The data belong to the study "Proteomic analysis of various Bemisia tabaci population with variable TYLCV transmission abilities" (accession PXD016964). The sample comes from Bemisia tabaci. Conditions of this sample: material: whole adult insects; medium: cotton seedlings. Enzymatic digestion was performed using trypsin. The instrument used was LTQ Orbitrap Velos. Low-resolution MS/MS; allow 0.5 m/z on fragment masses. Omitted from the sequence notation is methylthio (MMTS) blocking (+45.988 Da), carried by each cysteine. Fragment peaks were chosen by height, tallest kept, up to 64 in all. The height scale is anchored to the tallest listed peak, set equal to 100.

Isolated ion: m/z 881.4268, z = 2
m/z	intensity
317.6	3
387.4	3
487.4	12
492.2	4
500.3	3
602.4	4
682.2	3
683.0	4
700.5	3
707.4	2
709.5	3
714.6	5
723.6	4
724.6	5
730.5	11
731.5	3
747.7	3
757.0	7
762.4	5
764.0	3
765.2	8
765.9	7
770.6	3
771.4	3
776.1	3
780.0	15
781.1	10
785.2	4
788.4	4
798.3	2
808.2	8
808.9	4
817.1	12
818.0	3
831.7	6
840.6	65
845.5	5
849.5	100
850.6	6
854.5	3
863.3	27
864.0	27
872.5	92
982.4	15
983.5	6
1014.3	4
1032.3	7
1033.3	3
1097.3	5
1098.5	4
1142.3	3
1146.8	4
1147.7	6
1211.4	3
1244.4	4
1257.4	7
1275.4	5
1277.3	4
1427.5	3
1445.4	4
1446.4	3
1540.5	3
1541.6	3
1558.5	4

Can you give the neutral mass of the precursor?
Applying (m/z − 1.00728) × 2 yields 1760.839 Da.

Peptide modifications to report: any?
Yes, report oxidation on M6.

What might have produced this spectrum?
EGFALM(+15.99)DHDKDGIIGK (0.99)

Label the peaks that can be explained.
487.4: y5, 500.3: b5-H2O, 602.4: y6, 730.5: y7, 731.5: y7 isotope, 780.0: b7 or b14²⁺, 788.4: y14²⁺, 808.2: b15²⁺ or y15-H2O²⁺, 817.1: y15²⁺, 845.5: y8, 872.5: parent-H2O²⁺, 982.4: y9, 983.5: y9 isotope, 1014.3: b9-H2O, 1032.3: b9, 1033.3: b9 isotope, 1097.3: y10, 1098.5: y10 isotope, 1142.3: b10-H2O, 1244.4: y11, 1257.4: b11-H2O, 1275.4: b11, 1427.5: b13-H2O, 1445.4: b13, 1446.4: b13 isotope, 1540.5: b14-H2O, 1558.5: b14

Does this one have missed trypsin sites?
Missed cleavages: 1; C-terminal to K10.